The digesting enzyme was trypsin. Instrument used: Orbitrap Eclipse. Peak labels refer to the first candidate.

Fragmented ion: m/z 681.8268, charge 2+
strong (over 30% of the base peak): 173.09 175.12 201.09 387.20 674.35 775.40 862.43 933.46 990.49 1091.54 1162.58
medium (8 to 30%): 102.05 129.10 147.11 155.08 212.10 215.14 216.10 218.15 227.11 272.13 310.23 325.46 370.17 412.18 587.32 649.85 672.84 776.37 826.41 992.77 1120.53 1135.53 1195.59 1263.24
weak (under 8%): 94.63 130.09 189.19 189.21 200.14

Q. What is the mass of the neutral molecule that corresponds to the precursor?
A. M = (m/z − 1.00728) × 2 = 1361.639 Da.

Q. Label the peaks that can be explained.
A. 175.12 [y1] | 387.20 [y3] | 587.32 [y5] | 674.35 [y6] | 775.40 [y7] | 862.43 [y8] | 933.46 [y9] | 990.49 [y10] | 1091.54 [y11] | 1162.58 [y12] | 201.09 [b2] | 272.13 [b3] | 370.17 [y3-17] | 412.18 [b5-18] | 173.09 [a2] | 216.10 [internal GAS] | 102.05 [imm. E]

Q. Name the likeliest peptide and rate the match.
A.
#1 AEATGASTSSLPDR (prob. 99%)

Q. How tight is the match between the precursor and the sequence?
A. Compared with the calculated m/z (681.8284), the error amounts to -2.4 ppm.

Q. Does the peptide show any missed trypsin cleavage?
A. None were missed.

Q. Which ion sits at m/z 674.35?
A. The identity of the m/z 674.35 peak is y6: the last 6 residues (SSLPDR), charge 1+.